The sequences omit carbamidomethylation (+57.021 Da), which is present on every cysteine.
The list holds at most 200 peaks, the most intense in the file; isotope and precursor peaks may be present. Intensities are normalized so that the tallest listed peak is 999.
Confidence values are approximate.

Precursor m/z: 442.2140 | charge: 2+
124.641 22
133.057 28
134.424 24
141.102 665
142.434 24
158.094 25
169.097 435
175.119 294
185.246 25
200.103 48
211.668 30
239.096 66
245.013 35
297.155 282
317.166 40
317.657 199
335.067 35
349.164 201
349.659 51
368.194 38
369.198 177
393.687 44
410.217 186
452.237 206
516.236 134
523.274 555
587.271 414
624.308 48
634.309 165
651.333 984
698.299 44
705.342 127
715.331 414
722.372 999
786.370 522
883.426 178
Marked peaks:
- y7-CH4SO, 722.372
- y6-CH4SO, 651.333
- a2, 141.102
- y5-CH4SO, 523.274
- y7, 786.370
- b2, 169.097
- y5, 587.271
- y6, 715.331
- y1, 175.119
- b3, 297.155
- y4-CH4SO, 452.237
- precursor-CH4SO++, 410.217
- precursor, 883.426
- y3, 369.198
- y4, 516.236
- y6-NH3++, 349.659
- int(AQ), 200.103
- y7++, 393.687
- y6-NH3, 698.299
- b4, 368.194
- y1-NH3, 158.094
Possible peptides:
1. PAQAM[Oxidation]GHR	99%
Modifications: oxidation on M5 | Monoisotopic mass: 882.4130 Da | Mass error: +0.5 ppm | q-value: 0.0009 | Neutral mass: 882.413 Da

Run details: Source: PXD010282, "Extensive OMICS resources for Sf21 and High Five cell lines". Species in the dataset: Spodoptera frugiperda and Trichoplusia ni. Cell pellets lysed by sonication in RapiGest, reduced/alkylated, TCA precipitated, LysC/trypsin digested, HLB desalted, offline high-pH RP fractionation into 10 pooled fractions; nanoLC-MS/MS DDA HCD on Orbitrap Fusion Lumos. Sample details: strain: High Five; material: cells; extract: tryptic peptides, high pH reversed-phase prefractionated; method: MaxQuant Andromeda peak list, HCD FTMS. Peptides were produced with trypsin as the protease. These are deconvoluted peaks, so an ion of higher charge, the precursor included, can appear at its 1+ m/z.